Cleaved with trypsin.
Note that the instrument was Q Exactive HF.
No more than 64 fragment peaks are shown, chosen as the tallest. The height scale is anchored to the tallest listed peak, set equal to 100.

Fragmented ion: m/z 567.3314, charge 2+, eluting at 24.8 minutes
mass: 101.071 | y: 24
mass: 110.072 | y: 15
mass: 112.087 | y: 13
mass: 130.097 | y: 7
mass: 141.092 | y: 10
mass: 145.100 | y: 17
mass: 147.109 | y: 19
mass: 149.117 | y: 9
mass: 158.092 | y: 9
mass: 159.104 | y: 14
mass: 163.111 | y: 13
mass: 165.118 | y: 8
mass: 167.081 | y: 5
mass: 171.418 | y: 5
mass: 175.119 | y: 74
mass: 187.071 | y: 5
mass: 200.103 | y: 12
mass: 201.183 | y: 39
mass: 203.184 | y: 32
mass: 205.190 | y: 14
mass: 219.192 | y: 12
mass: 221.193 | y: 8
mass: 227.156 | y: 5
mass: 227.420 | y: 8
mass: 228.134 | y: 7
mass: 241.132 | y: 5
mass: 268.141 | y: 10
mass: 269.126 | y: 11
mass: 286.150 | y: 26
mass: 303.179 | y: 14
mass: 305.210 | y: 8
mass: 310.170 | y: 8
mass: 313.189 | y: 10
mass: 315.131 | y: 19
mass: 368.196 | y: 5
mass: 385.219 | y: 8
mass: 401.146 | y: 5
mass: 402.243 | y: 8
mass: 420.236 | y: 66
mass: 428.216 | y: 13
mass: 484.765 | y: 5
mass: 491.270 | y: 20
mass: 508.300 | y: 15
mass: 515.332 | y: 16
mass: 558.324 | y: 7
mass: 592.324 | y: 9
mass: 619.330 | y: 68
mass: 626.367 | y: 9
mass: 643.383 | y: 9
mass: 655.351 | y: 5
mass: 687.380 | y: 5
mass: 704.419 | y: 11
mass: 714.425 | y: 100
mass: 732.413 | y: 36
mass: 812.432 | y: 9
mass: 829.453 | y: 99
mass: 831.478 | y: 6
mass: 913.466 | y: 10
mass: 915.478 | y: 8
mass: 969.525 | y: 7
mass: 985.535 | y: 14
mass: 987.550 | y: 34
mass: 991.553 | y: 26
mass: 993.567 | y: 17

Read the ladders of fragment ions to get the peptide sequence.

The uncharged mass of the precursor at m/z 567.3314 (2+) is 1132.648 Da.

y ions in order from the C-terminus, measured from water plus a proton (19.018):
y1 175.119: +156.101 = R
y2 303.179: +128.060 = Q
y3 402.243: +99.064 = V
y4 515.332: +113.089 = L/I
y5 643.383: +128.051 = Q
y6 714.425: +71.042 = A
From the last y ion up to MH+: 419.23 = D with the terminal +304.21

Series: b; read from: N-terminus; start: a proton (1.007):
b1 420.236: +419.229 = D with the terminal +304.21
b2 491.270: +71.034 = A
b3 619.330: +128.060 = Q
b4 732.413: +113.083 = L/I
b5 831.478: +99.065 = V
Step from the final b ion to the whole peptide (MH+ - H2O): 284.17 = perhaps Q + R (order unknown)

Match = [iTRAQ8plex]-DAQLVQR, mass (calc.) = 1132.651 Da. Note that the steps do not separate L from I.

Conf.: 99%
Annotation:
m/z 101.07: immonium Q
m/z 112.09: immonium R-17
m/z 158.09: y1-17
m/z 175.12: y1
m/z 200.10: AQ internal
m/z 228.13: VQ internal
m/z 286.15: y2-17
m/z 303.18: y2
m/z 305.21: tag ion
m/z 385.22: y3-17
m/z 402.24: y3
m/z 420.24: b1
m/z 491.27: b2
m/z 515.33: y4
m/z 558.32: parent-18^2
m/z 619.33: b3
m/z 626.37: y5-17
m/z 643.38: y5
m/z 704.42: a4
m/z 714.43: y6
m/z 732.41: b4
m/z 831.48: b5